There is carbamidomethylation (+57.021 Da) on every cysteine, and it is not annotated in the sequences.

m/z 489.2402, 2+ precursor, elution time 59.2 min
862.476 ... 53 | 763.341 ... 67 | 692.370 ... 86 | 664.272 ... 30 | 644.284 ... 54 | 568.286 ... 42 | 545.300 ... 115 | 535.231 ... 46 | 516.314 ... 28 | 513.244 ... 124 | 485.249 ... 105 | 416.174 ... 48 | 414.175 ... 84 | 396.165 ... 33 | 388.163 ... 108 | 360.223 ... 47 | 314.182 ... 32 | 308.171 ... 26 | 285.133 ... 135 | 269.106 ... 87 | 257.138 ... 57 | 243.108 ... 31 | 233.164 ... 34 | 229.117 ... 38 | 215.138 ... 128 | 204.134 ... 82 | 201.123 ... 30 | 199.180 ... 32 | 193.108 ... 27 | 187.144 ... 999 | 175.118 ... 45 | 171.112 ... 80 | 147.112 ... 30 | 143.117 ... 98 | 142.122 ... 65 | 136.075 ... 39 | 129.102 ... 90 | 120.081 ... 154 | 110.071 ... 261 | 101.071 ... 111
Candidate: TIVEFHMT
ID confidence: leaning, 75%
Annotation:
| m/z | ion |
|---|---|
| 388.163 | y3 |
| 535.231 | y4 |
| 664.272 | y5 |
| 763.341 | y6 |
| 215.138 | b2 |
| 187.144 | a2 |
| 201.123 | internal VE-CO |
| 229.117 | internal VE |
| 257.138 | internal FH-CO |
| 269.106 | internal HM |
| 285.133 | internal FH |
| 396.165 | internal EFH-H2O |
| 414.175 | internal EFH |
| 416.174 | internal FHM |
| 513.244 | internal VEFH |
| 110.071 | H immonium |
| 120.081 | F immonium |

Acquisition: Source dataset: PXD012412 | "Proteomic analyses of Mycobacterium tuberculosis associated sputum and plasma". The study covers Mycobacterium tuberculosis and Homo sapiens. The sample: extract: FASP tryptic digest. Protease for the digest: trypsin. Run on Q Exactive, fragmented with HCD.